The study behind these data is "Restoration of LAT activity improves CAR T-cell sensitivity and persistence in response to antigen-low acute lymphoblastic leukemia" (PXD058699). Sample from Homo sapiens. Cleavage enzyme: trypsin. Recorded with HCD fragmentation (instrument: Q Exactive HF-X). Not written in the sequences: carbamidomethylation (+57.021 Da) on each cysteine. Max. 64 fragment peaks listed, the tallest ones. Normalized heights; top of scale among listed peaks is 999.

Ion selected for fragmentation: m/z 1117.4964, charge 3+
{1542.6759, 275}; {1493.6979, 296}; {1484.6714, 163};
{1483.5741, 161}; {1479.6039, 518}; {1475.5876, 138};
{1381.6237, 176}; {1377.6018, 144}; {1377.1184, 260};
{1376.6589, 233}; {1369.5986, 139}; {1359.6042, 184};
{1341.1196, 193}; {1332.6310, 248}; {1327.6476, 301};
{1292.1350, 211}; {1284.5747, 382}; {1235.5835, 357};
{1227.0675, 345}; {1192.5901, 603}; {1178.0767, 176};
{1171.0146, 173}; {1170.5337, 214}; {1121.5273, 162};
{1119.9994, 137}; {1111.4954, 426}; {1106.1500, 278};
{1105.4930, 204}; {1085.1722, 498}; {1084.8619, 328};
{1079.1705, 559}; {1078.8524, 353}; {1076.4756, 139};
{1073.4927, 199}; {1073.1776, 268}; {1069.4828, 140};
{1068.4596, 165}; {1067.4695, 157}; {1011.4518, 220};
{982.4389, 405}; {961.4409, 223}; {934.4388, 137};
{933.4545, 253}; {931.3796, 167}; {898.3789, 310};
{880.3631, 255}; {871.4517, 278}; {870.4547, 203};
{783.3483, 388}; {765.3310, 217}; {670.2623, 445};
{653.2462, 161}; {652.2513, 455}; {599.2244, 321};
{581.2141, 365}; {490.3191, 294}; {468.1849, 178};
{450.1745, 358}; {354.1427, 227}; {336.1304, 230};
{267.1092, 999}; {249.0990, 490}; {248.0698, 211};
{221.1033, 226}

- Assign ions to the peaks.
  871.4517,y8
1192.5901,y11
1359.6042,y12
982.4389,y18 2+
1076.4756,y20 2+
1119.9994,y21 2+
1170.5337,y22 2+
1227.0675,y23 2+
1284.5747,y24 2+
1341.1196,y25 2+
1542.6759,y29 2+
267.1092,b2
354.1427,b3
468.1849,b4
599.2244,b5
670.2623,b6
783.3483,b7
898.3789,b8
1011.4518,b9
1484.6714,b14
933.4545,y18-H3PO4 2+
1067.4695,y20-H2O 2+
1121.5273,y22-H3PO4 2+
1178.0767,y23-H3PO4 2+
1235.5835,y24-H3PO4 2+
1292.1350,y25-H3PO4 2+
1327.6476,y26-H3PO4 2+
1493.6979,y29-H3PO4 2+
249.0990,b2-H2O
336.1304,b3-H2O
450.1745,b4-H2O
581.2141,b5-H2O
652.2513,b6-H2O
653.2462,b6-NH3
765.3310,b7-H2O
880.3631,b8-H2O
1369.5986,b13-H2O
1111.4954,precursor-H2O 3+

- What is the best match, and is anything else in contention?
  EHSNMAIDLTSSTPNGQHAS(ph)PSHMTSTNSVK(+4)
Probability: 95%

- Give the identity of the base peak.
  You are looking at b2 at m/z 267.1092, which corresponds to the first 2 residues (EH), charge 1+.

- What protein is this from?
  Zinc finger protein Helios (IKZF2, Q9UKS7), residues 21 to 51.